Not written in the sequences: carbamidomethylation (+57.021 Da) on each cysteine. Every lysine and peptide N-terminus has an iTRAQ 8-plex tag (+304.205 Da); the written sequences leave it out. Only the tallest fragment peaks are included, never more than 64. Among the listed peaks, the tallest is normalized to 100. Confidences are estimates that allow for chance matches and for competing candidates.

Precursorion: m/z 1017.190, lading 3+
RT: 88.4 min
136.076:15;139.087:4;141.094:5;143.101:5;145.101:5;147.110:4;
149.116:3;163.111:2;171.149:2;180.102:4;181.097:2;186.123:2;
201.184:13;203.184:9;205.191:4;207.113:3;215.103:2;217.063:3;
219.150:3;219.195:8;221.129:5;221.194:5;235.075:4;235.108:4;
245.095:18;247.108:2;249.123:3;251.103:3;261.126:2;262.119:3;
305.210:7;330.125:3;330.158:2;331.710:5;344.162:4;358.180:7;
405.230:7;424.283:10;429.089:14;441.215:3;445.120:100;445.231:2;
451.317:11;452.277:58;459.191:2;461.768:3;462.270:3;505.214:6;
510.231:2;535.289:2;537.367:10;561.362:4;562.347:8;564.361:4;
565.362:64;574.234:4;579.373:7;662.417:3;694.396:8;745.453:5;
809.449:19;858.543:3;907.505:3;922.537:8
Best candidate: FLPM[Oxidation]LM[Oxidation]SFVVDDYTFNVDQK, fairly high
Modified residues: oxidation on M4 and oxidation on M6 | Monoisotopic mass: 3048.5438 Da | Bonds covered: 9 of 19 | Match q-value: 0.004 | Measured neutral mass: 3048.548 Da
Fragment assignments: 451.317 y1 | 579.373 y2 | 694.396 y3 | 907.505 y5 | 452.277 b1 | 565.362 b2 | 662.417 b3 | 809.449 b4 | 922.537 b5 | 561.362 y2-H2O | 562.347 y2-NH3 | 745.453 b4-CH4SO | 858.543 b5-CH4SO | 424.283 a1 | 537.367 a2 | 207.113 internal SF-CO | 215.103 internal VD | 217.063 internal M[Oxidation]S-H2O | 221.129 internal TF-CO | 235.075 internal M[Oxidation]S | 235.108 internal SF | 245.095 internal PM[Oxidation] | 249.123 internal TF | 261.126 internal M[Oxidation]L | 262.119 internal FN | 330.125 internal VDD | 358.180 internal LPM[Oxidation] | 505.214 internal PM[Oxidation]LM[Oxidation] | 136.076 Y immonium | 305.210 whole tag

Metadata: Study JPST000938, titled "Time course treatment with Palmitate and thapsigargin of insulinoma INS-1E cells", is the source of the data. This sample is of Rattus rattus origin. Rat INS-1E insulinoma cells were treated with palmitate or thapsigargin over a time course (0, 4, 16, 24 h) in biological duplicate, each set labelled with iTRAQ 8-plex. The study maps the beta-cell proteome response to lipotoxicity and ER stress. Sample details: material: INS-1E insulinoma cells; strain: INS-1E. Proteins were cut into peptides with trypsin. Instrument and fragmentation method: LTQ Orbitrap Velos, HCD.